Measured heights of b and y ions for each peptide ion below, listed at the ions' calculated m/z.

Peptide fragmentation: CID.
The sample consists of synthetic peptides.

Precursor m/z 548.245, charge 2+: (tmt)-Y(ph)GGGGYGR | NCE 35
• m=509.247 h=1.000 (y5)
• m=530.221 h=0.550 (b2)
• m=864.349 h=0.250 (b6)
• m=701.286 h=0.220 (b5)
• m=921.371 h=0.220 (b7)
• m=452.225 h=0.120 (y4)
• m=623.290 h=0.120 (y7)
• m=644.264 h=0.120 (b4)
• m=175.119 h=0.110 (y1)
• m=395.204 h=0.080 (y3)
• m=587.243 h=0.080 (b3)
• m=473.200 h=0.070 (b1)
• m=566.268 h=0.060 (y6)
• m=232.140 h=0.050 (y2)
• m=283.638 h=0.030 (y6++)

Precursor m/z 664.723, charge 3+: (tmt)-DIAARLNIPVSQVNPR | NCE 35
• m=896.495 h=1.000 (y8)
• m=860.999 h=0.955 (b14++)
• m=824.486 h=0.864 (y15++)
• m=754.443 h=0.485 (b12++)
• m=492.295 h=0.439 (b7++)
• m=548.837 h=0.379 (b8++)
• m=803.978 h=0.318 (b13++)
• m=600.355 h=0.273 (b4)
• m=345.197 h=0.227 (b1)
• m=700.374 h=0.227 (y6)
• m=909.525 h=0.212 (b15++)
• m=597.364 h=0.197 (b9++)
• m=646.898 h=0.167 (b10++)
• m=732.426 h=0.167 (y13++)
• m=767.944 h=0.167 (y14++)
• m=529.318 h=0.136 (b3)
• m=799.442 h=0.136 (y7)
• m=378.732 h=0.121 (b5++)
• m=448.751 h=0.121 (y8++)
• m=690.414 h=0.121 (b11++)
• m=1009.579 h=0.121 (y9)
• m=1096.668 h=0.091 (b8)
• m=272.172 h=0.076 (y2)
• m=458.281 h=0.076 (b2)
• m=485.283 h=0.076 (y4)
• m=613.342 h=0.076 (y5)
• m=618.857 h=0.076 (y11++)
• m=1236.706 h=0.061 (y11)
• m=386.215 h=0.045 (y3)
• m=562.315 h=0.045 (y10++)
• m=983.584 h=0.045 (b7)
• m=505.293 h=0.030 (y9++)
• m=696.907 h=0.030 (y12++)
• m=756.457 h=0.030 (b5)
• m=869.541 h=0.030 (b6)
• m=1123.622 h=0.030 (y10)
• m=1292.789 h=0.030 (b10)

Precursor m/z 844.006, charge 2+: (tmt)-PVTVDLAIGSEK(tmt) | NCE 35
• m=741.434 h=1.000 (b5)
• m=946.577 h=0.662 (y7)
• m=649.372 h=0.588 (y4)
• m=925.556 h=0.515 (b7)
• m=762.456 h=0.309 (y5)
• m=1038.640 h=0.309 (b8)
• m=1061.604 h=0.250 (y8)
• m=527.339 h=0.235 (b3)
• m=376.276 h=0.206 (y1)
• m=833.493 h=0.206 (y6)
• m=854.518 h=0.206 (b6)
• m=1095.661 h=0.177 (b9)
• m=426.291 h=0.147 (b2)
• m=626.407 h=0.147 (b4)
• m=1261.720 h=0.147 (y10)
• m=592.350 h=0.118 (y3)
• m=1160.672 h=0.118 (y9)
• m=1311.736 h=0.103 (b11)
• m=505.318 h=0.074 (y2)
• m=631.364 h=0.044 (y10++)
• m=1182.693 h=0.044 (b10)
• m=473.792 h=0.029 (y7++)
• m=531.306 h=0.029 (y8++)
• m=580.840 h=0.015 (y9++)
• m=1360.788 h=0.015 (y11)

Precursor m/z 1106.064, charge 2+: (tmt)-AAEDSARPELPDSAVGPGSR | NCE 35
• m=730.384 h=1.000 (y8)
• m=1481.743 h=0.900 (b12)
• m=798.410 h=0.570 (y16++)
• m=616.314 h=0.230 (b4)
• m=1281.643 h=0.230 (y13)
• m=1055.548 h=0.220 (y11)
• m=1156.580 h=0.190 (b9)
• m=930.484 h=0.140 (b7)
• m=855.924 h=0.130 (y17++)
• m=1595.814 h=0.110 (y16)
• m=1027.537 h=0.100 (b8)
• m=741.375 h=0.090 (b12++)
• m=942.464 h=0.090 (y10)
• m=1019.008 h=0.060 (b19++)
• m=473.247 h=0.050 (y5)
• m=501.287 h=0.040 (b3)
• m=703.346 h=0.040 (b5)
• m=1269.664 h=0.040 (b10)
• m=1710.841 h=0.040 (y17)
• m=1738.881 h=0.040 (b15)
• m=416.225 h=0.030 (y4)
• m=774.383 h=0.030 (b6)
• m=869.944 h=0.030 (b15++)
• m=898.455 h=0.030 (b16++)
• m=1795.902 h=0.030 (b16)
• m=572.315 h=0.020 (y6)
• m=643.352 h=0.020 (y7)
• m=719.376 h=0.020 (y14++)
• m=820.410 h=0.020 (b14++)
• m=845.411 h=0.020 (y9)
• m=955.964 h=0.020 (y19++)
• m=1639.812 h=0.020 (b14)
• m=372.244 h=0.010 (b2)
• m=471.736 h=0.010 (y10++)
• m=754.894 h=0.010 (y15++)
• m=784.891 h=0.010 (b13++)
• m=946.981 h=0.010 (b17++)
• m=975.492 h=0.010 (b18++)
• m=1508.782 h=0.010 (y15)
• m=1568.775 h=0.010 (b13)

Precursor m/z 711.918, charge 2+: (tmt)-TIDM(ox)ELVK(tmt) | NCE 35
• m=559.329 h=1.000 (b3)
• m=376.276 h=0.570 (y1)
• m=864.506 h=0.480 (y5)
• m=1047.559 h=0.270 (b7)
• m=588.428 h=0.230 (y3)
• m=475.344 h=0.150 (y2)
• m=979.533 h=0.150 (y6)
• m=835.407 h=0.140 (b5)
• m=444.302 h=0.130 (b2)
• m=331.218 h=0.100 (b1)
• m=948.491 h=0.090 (b6)
• m=1092.617 h=0.080 (y7)
• m=717.471 h=0.070 (y4)
• m=490.270 h=0.060 (y6++)
• m=706.364 h=0.040 (b4)
• m=359.239 h=0.020 (y4++)
• m=432.757 h=0.020 (y5++)
• m=546.812 h=0.020 (y7++)

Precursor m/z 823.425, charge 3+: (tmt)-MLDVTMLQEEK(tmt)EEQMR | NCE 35
• m=940.476 h=1.000 (y13++)
• m=589.322 h=0.781 (b3)
• m=1054.532 h=0.500 (y15++)
• m=1147.578 h=0.438 (b15++)
• m=953.507 h=0.406 (b12++)
• m=1018.028 h=0.375 (b13++)
• m=997.990 h=0.312 (y14++)
• m=789.438 h=0.281 (b5)
• m=920.478 h=0.281 (b6)
• m=525.284 h=0.219 (y6++)
• m=688.390 h=0.219 (b4)
• m=563.261 h=0.188 (y4)
• m=774.898 h=0.188 (y10++)
• m=890.942 h=0.188 (y12++)
• m=361.211 h=0.156 (b1)
• m=1033.562 h=0.156 (b7)
• m=434.218 h=0.125 (y3)
• m=474.295 h=0.125 (b2)
• m=692.303 h=0.125 (y5)
• m=888.986 h=0.125 (b11++)
• m=1082.057 h=0.125 (b14++)
• m=1161.621 h=0.125 (b8)
• m=654.327 h=0.094 (y8++)
• m=718.356 h=0.094 (y9++)
• m=1049.561 h=0.094 (y6)
• m=1419.706 h=0.094 (b10)
• m=840.418 h=0.062 (y11++)
• m=1178.604 h=0.062 (y7)
• m=1290.663 h=0.062 (b9)
• m=1307.646 h=0.062 (y8)
• m=1435.705 h=0.031 (y9)

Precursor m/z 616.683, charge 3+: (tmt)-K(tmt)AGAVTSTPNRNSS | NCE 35
• m=595.792 h=1.000 (y12++)
• m=587.428 h=0.790 (b1)
• m=393.766 h=0.560 (b4++)
• m=493.824 h=0.450 (b6++)
• m=674.322 h=0.390 (y6)
• m=443.300 h=0.380 (b5++)
• m=537.340 h=0.310 (b7++)
• m=963.449 h=0.300 (y9)
• m=358.247 h=0.240 (b3++)
• m=862.401 h=0.220 (y8)
• m=775.369 h=0.130 (y7)
• m=567.281 h=0.100 (y11++)
• m=693.411 h=0.100 (b10++)
• m=329.736 h=0.080 (b2++)
• m=577.269 h=0.080 (y5)
• m=1062.517 h=0.070 (y10)
• m=294.218 h=0.060 (b1++)
• m=786.524 h=0.050 (b4)
• m=885.592 h=0.050 (b5)
• m=531.762 h=0.040 (y10++)
• m=828.483 h=0.040 (b12++)
• m=1261.613 h=0.040 (y13)
• m=337.664 h=0.030 (y6++)
• m=463.226 h=0.030 (y4)
• m=986.640 h=0.030 (b6)
• m=1133.555 h=0.030 (y11)
• m=1190.576 h=0.030 (y12)
• m=482.228 h=0.020 (y9++)
• m=658.465 h=0.020 (b2)
• m=715.487 h=0.020 (b3)
• m=771.462 h=0.020 (b11++)
• m=1073.672 h=0.020 (b7)
• m=1174.720 h=0.020 (b8)
• m=388.188 h=0.010 (y7++)
• m=431.704 h=0.010 (y8++)

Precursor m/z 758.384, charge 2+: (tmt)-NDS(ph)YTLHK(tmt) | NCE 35
• m=459.240 h=1.000 (b2)
• m=890.530 h=0.570 (y5)
• m=376.276 h=0.550 (y1)
• m=513.335 h=0.490 (y2)
• m=1057.528 h=0.430 (y6)
• m=727.466 h=0.410 (y4)
• m=1140.492 h=0.290 (b7)
• m=626.238 h=0.280 (b3)
• m=344.213 h=0.130 (b1)
• m=529.268 h=0.110 (y6++)
• m=570.750 h=0.100 (b7++)
• m=586.781 h=0.080 (y7++)
• m=1003.434 h=0.070 (b6)
• m=1172.555 h=0.060 (y7)
• m=445.768 h=0.030 (y5++)
• m=789.302 h=0.010 (b4)

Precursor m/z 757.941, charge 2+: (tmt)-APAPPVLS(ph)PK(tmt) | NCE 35
• m=473.328 h=1.000 (y2)
• m=376.276 h=0.220 (y1)
• m=469.297 h=0.200 (b3)
• m=1214.675 h=0.130 (y9)
• m=1046.585 h=0.120 (y7)
• m=301.207 h=0.110 (b1)
• m=559.315 h=0.100 (y8++)
• m=949.532 h=0.090 (y6)
• m=1139.606 h=0.080 (b9)
• m=1117.622 h=0.070 (y8)
• m=475.270 h=0.060 (y6++)
• m=523.796 h=0.060 (y7++)
• m=663.403 h=0.050 (b5)
• m=875.555 h=0.050 (b7)
• m=640.327 h=0.040 (y3)
• m=607.841 h=0.030 (y9++)
• m=398.260 h=0.020 (b2)
• m=762.471 h=0.020 (b6)
• m=1042.554 h=0.020 (b8)

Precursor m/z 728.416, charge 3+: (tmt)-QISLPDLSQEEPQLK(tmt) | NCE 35
• m=714.471 h=1.000 (y4)
• m=671.429 h=0.850 (b4)
• m=358.229 h=0.670 (b1)
• m=376.276 h=0.340 (y1)
• m=1469.769 h=0.260 (b11)
• m=996.593 h=0.230 (b7)
• m=489.360 h=0.220 (y2)
• m=843.514 h=0.220 (y5)
• m=1083.625 h=0.110 (b8)
• m=471.313 h=0.100 (b2)
• m=972.556 h=0.100 (y6)
• m=883.509 h=0.090 (b6)
• m=422.260 h=0.080 (y5++)
• m=708.383 h=0.080 (y10++)
• m=756.909 h=0.080 (y11++)
• m=550.811 h=0.070 (y7++)
• m=558.345 h=0.060 (b3)
• m=617.418 h=0.060 (y3)
• m=1211.683 h=0.060 (b9)
• m=594.327 h=0.050 (y8++)
• m=1340.726 h=0.050 (b10)
• m=486.782 h=0.040 (y6++)
• m=650.869 h=0.030 (y9++)
• m=813.451 h=0.030 (y12++)
• m=913.509 h=0.030 (y14++)
• m=768.482 h=0.020 (b5)
• m=856.967 h=0.020 (y13++)
• m=1300.731 h=0.020 (y9)
• m=1100.615 h=0.010 (y7)
• m=1187.647 h=0.010 (y8)

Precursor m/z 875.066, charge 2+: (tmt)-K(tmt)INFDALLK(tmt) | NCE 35
• m=673.481 h=1.000 (y4)
• m=1076.651 h=0.950 (b5)
• m=587.428 h=0.290 (b1)
• m=376.276 h=0.280 (y1)
• m=1373.856 h=0.260 (b8)
• m=1162.703 h=0.250 (y8)
• m=1260.772 h=0.200 (b7)
• m=489.360 h=0.190 (y2)
• m=788.508 h=0.160 (y5)
• m=1049.619 h=0.160 (y7)
• m=538.829 h=0.140 (b5++)
• m=630.889 h=0.130 (b7++)
• m=700.512 h=0.130 (b2)
• m=814.555 h=0.110 (b3)
• m=574.347 h=0.100 (b6++)
• m=1147.688 h=0.100 (b6)
• m=602.444 h=0.080 (y3)
• m=687.431 h=0.070 (b8++)
• m=935.576 h=0.070 (y6)
• m=961.624 h=0.060 (b4)
• m=525.313 h=0.010 (y7++)

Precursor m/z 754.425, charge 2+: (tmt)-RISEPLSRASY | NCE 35
• m=793.420 h=1.000 (y7)
• m=715.430 h=0.800 (b4)
• m=663.888 h=0.370 (b10++)
• m=1122.579 h=0.360 (y10)
• m=584.854 h=0.310 (b8++)
• m=386.271 h=0.190 (b1)
• m=620.372 h=0.150 (b9++)
• m=586.387 h=0.130 (b3)
• m=1009.495 h=0.130 (y9)
• m=925.567 h=0.080 (b6)
• m=561.793 h=0.050 (y10++)
• m=583.283 h=0.050 (y5)
• m=922.463 h=0.050 (y8)
• m=1012.599 h=0.050 (b7)
• m=496.251 h=0.040 (y4)
• m=499.355 h=0.040 (b2)
• m=506.803 h=0.040 (b7++)
• m=463.287 h=0.030 (b6++)
• m=696.367 h=0.030 (y6)
• m=406.745 h=0.020 (b5++)
• m=269.113 h=0.010 (y2)
• m=812.483 h=0.010 (b5)